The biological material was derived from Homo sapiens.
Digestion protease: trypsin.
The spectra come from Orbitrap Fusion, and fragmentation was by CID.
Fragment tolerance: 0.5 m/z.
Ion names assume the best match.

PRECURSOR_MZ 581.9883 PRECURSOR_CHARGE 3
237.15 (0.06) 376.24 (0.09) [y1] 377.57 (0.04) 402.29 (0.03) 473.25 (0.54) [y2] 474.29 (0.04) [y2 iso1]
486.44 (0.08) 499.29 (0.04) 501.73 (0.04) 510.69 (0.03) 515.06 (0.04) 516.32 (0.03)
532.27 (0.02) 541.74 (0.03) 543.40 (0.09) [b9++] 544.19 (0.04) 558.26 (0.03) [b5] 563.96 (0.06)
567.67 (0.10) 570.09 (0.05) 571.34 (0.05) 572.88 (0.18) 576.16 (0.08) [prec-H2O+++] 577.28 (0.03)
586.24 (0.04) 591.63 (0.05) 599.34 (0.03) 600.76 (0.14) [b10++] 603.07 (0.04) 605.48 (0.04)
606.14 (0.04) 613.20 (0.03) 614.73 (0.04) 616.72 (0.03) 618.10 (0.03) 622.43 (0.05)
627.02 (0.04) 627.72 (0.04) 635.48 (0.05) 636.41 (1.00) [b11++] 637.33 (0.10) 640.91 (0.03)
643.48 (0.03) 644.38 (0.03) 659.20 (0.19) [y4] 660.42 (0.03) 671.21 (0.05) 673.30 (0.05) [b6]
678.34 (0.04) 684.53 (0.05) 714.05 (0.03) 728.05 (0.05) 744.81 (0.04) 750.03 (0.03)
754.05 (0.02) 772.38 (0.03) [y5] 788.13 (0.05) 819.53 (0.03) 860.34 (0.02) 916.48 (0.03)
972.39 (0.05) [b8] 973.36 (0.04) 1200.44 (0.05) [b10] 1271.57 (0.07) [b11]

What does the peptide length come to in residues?
Number of residues: 13.

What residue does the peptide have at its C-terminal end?
Residue: lysine (K).

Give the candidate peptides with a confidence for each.
NQTLTDWLLDAPK[+229.1629]
Assignment confidence: 0.99

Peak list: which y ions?
y1, y2, y4 and y5.

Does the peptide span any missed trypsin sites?
No.

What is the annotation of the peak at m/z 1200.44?
Assignment for m/z 1200.44: b10, i.e. the first 10 residues (NQTLTDWLLD), charge 1+.

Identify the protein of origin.
Synaptojanin-1 (SYNJ1, O43426), residues 555 to 567.